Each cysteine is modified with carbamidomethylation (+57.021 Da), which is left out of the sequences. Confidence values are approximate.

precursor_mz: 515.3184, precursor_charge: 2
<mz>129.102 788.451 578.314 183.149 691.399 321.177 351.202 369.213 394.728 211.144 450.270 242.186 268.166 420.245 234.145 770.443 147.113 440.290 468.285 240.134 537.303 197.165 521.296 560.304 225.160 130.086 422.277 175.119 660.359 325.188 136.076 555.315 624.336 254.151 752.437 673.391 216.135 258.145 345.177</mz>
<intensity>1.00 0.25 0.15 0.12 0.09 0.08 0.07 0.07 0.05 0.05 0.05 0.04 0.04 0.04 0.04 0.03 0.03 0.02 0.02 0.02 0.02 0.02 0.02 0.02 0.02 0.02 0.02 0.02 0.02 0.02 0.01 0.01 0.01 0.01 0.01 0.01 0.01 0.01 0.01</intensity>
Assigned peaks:
147.113 → y(1)
234.145 → y(2)
321.177 → y(3)
420.245 → y(4)
521.296 → y(5)
578.314 → y(6)
691.399 → y(7)
788.451 → y(8)
394.728 → y(8)²⁺
242.186 → b(2)
129.102 → y(1)-H2O
130.086 → y(1)-NH3
216.135 → y(2)-H2O
560.304 → y(6)-H2O
673.391 → y(7)-H2O
770.443 → y(8)-H2O
225.160 → b(2)-NH3
240.134 → int GTV-H2O
258.145 → int GTV
268.166 → int PLG
345.177 → int GTVS
369.213 → int PLGT
468.285 → int PLGTV
555.315 → int PLGTVS
Putative peptide: LKPLGTVSSK
Posterior probability: 99%
Elemental formula: C46H84N12O14 | Mass error: -0.7 ppm | Bond coverage: 8 of 9 | Measured neutral mass: 1028.622 Da | Order taken from the database: L1-K2

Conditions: Sample origin: Treponema denticola ATCC 35405. Experimental condition: strain: ATCC 35405. The digest was prepared with trypsin. Source instrument: Q Exactive.